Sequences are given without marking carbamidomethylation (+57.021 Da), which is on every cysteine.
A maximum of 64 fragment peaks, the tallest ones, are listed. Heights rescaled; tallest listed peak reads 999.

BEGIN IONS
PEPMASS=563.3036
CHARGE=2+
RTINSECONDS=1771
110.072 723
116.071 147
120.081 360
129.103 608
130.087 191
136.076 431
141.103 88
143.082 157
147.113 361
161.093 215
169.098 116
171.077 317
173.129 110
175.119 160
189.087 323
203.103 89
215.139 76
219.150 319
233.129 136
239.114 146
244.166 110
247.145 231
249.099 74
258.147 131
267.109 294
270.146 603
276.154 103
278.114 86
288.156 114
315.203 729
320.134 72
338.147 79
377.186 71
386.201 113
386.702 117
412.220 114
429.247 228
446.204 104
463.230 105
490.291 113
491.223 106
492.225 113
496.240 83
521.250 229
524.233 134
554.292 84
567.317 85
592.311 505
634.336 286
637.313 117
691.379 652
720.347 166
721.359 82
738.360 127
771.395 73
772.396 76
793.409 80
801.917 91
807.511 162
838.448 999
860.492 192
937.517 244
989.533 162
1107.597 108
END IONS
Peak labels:
* 120.081 = imm. F
* 129.103 = y1-H2O
* 130.087 = y1-NH3
* 136.076 = imm. Y
* 141.103 = int PA-CO
* 147.113 = y1
* 161.093 = a2
* 169.098 = int PA
* 171.077 = b2-H2O
* 189.087 = b2
* 219.150 = int VF-CO
* 247.145 = int VF
* 270.146 = b3-H2O
* 278.114 = int YN
* 288.156 = b3
* 315.203 = y3
* 377.186 = int VYN
* 412.220 = y4-NH3
* 429.247 = y4
* 446.204 = int YNPA
* 554.292 = precursor-H2O 2+
* 592.311 = y5
* 691.379 = y6
* 838.448 = y7
* 937.517 = y8
Top candidate: STVFVYNPAK, confident
Modified residues: none | Formula: C53H80N12O15 | Calculated mass: 1124.5866 Da | Precursor mass error: +5.4 ppm | Matched intensity: 59% | Neutral mass: 1124.593 Da | Order taken from the database: S1-T2, P8-A9
Looks chimeric with: HEAWITLEK, 2+, precursor 563.80. Ions: b2 267.109, b3 338.147, y4 490.291, b5 637.313, b6 738.360, y7 860.492, y8 989.533

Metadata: The protease here was trypsin. Spectra were acquired by HCD fragmentation; the instrument was Orbitrap Fusion Lumos.